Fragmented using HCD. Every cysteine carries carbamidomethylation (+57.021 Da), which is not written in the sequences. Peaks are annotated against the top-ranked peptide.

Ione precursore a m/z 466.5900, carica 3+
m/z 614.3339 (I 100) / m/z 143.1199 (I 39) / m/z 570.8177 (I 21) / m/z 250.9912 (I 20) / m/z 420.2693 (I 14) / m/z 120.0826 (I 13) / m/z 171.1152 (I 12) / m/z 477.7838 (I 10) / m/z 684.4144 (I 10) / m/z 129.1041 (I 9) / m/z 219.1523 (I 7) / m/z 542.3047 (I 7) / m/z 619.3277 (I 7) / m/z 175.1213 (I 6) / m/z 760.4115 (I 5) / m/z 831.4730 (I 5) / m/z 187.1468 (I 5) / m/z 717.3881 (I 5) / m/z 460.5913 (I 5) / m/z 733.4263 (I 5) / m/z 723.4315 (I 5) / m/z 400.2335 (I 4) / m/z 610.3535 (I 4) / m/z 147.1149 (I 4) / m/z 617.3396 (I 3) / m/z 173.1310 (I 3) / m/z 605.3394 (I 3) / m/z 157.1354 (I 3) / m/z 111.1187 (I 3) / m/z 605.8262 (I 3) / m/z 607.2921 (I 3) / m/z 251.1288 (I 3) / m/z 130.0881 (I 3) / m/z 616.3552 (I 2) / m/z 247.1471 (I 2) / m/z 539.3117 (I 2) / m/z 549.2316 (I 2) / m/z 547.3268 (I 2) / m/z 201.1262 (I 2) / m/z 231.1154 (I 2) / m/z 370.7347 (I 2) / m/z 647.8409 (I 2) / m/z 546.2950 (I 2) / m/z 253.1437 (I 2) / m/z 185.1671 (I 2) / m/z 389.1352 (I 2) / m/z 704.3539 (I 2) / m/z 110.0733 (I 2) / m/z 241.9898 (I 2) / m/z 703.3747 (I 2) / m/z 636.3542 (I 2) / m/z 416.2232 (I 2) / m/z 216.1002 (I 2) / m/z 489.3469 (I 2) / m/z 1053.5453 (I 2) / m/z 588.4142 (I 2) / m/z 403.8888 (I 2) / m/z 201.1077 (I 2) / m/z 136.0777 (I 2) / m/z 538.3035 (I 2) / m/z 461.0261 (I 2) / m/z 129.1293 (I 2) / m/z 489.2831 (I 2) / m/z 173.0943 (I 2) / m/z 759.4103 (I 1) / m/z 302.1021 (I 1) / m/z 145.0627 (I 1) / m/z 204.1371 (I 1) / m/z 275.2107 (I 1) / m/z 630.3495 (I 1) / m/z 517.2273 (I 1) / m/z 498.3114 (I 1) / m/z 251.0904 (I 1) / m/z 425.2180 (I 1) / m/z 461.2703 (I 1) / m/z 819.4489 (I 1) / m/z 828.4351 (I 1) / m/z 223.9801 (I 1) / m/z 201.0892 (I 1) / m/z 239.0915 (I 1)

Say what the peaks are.
175.12 [y1+ +R]; 400.23 [y3+ +PQ]; 370.73 [y6++ +LAR]; 420.27 [y7++ +V]; 477.78 [y8++ +D]; 542.30 [y9++ +E]; 570.82 [y10++ +G]; 614.33 [y11++ +S]; 171.12 [b2+ +GL]; 539.31 [y4-NH3+]; 610.35 [y5-NH3+]; 723.43 [y6-NH3+]; 605.83 [y11-NH3++]; 143.12 [a2+]; 460.59 [precursor-H2O+++]; 145.06 [internal SG]; 173.13 [internal LS-CO]; 201.13 [internal LS]; 302.10 [internal GED]; 389.14 [internal SGED]

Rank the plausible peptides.
GLSGEDVLARPQR (prob. 99%)

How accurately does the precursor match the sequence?
From the calculated m/z, 466.5880, an error of +4.2 ppm follows.